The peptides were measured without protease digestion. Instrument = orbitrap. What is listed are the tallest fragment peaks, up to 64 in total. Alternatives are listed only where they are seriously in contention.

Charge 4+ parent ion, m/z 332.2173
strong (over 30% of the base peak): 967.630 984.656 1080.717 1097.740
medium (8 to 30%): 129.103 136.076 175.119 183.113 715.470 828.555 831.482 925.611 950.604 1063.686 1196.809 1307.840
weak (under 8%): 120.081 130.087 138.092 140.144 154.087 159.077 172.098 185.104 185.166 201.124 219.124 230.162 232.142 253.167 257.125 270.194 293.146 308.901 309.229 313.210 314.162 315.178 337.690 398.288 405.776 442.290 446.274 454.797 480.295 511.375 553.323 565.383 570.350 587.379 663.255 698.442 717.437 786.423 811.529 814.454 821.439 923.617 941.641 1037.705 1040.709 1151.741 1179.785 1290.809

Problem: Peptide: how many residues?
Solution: It has 10 residues.

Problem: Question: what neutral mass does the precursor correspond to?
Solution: A neutral mass of 1324.840 Da follows from (m/z − 1.00728) × 4.

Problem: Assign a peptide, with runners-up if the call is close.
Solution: EVIRLKQKRR
Confidence in the match: near certain

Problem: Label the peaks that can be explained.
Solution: 175.119 (y1), 230.162 (y3++), 587.379 (y4), 715.470 (y5), 828.555 (y6), 984.656 (y7), 1097.740 (y8), 1196.809 (y9), 1151.741 (b9), 313.210 (y2-H2O), 442.290 (y3-NH3), 570.350 (y4-NH3), 698.442 (y5-NH3), 811.529 (y6-NH3), 967.630 (y7-NH3), 1080.717 (y8-NH3), 1179.785 (y9-NH3), 480.295 (b4-H2O), 201.124 (a2), 270.194 (internal-IR), 398.288 (internal-RLK), 511.375 (internal-IRLK)

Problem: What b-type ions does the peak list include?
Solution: b9.

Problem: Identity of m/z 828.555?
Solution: For m/z 828.555, the assignment is y6: the last 6 residues (LKQKRR), charge 1+.

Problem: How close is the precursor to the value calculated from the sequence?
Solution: The theoretical m/z is 332.2177, which gives an error of -1.1 ppm.